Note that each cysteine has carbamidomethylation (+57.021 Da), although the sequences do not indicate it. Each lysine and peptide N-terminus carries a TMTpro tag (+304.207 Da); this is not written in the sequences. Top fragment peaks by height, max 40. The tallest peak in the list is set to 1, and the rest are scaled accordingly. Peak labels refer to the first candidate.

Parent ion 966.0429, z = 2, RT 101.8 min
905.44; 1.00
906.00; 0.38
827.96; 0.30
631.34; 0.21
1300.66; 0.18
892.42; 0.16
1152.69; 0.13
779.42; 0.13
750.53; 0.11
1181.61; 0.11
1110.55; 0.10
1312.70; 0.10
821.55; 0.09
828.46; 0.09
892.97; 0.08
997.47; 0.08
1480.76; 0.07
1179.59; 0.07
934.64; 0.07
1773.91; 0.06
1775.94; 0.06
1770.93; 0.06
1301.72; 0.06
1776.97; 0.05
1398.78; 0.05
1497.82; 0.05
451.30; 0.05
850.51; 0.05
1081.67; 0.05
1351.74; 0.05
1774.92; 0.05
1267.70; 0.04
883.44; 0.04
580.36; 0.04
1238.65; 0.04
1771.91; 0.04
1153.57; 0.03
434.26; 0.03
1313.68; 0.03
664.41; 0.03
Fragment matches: 451.30: y1 +K; 580.36: y2 +E; 750.53: y4 +GL; 821.55: y5 +A; 934.64: y6 +L; 1081.67: y7 +F; 1152.69: y8 +A; 1267.70: y9 +D; 1398.78: y10 +M; 1497.82: y11 +V; 664.41: b3 +EVM; 779.42: b4 +D; 850.51: b5 +A; 997.47: b6 +F; 1110.55: b7 +L; 1181.61: b8 +A; 1238.65: b9 +G; 1351.74: b10 +L; 1153.57: y8 M+1
Candidate peptides:
1. EVMDAFLAGLEK [very high, 99%]
PTMs: only the fixed ones
Formula: C75[13C]14H145N15[15N]4O25S
Calculated monoisotopic mass: 1930.0731 Da
Precursor mass error: -0.9 ppm
Share of listed intensity explained: 29%
Backbone bonds with an ion: 11 of 11
Taxon: Streptomyces formicae

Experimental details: Species sampled: Streptomyces formicae. The proteins were cleaved with trypsin. Spectra were acquired by CID fragmentation; the instrument was Orbitrap Eclipse. Fragment masses are of low resolution, good to about 0.5 m/z.